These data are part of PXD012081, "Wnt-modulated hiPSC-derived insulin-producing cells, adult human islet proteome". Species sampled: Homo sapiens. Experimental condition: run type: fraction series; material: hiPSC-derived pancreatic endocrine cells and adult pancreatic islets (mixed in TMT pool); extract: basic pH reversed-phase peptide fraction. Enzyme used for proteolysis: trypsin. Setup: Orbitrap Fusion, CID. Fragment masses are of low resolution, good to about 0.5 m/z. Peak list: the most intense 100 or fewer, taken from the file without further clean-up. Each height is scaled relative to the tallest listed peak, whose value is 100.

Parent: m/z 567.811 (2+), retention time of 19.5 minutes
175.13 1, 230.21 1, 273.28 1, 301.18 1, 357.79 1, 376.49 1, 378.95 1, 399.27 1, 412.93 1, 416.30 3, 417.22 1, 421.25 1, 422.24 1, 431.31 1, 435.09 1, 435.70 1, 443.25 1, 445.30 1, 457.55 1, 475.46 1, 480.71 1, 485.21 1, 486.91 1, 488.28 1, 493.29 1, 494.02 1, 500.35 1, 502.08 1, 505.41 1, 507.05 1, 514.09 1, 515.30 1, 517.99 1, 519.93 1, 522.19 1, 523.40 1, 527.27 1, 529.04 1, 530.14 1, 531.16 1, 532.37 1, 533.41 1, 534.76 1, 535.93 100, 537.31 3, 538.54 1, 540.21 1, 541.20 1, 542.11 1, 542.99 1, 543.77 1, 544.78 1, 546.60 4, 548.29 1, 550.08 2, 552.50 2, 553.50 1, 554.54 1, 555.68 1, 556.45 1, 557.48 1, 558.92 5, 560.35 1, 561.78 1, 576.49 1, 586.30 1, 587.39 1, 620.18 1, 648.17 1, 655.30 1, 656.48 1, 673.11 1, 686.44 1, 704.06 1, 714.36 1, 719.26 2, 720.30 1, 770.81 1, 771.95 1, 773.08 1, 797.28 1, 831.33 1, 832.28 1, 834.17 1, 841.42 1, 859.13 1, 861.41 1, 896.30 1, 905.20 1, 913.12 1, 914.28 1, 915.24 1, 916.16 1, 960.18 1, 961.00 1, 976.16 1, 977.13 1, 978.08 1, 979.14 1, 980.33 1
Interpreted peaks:
y6+	719.26
b2+ +[TMT6plex]-AD	416.30
precursor-H2O++	558.92
b2+ isotope	417.22
y6+ isotope	720.30
Match: [TMT6plex]-ADVAQM[Oxidation]VR
Match probability: 60%
Precursor neutral mass: 1133.607 Da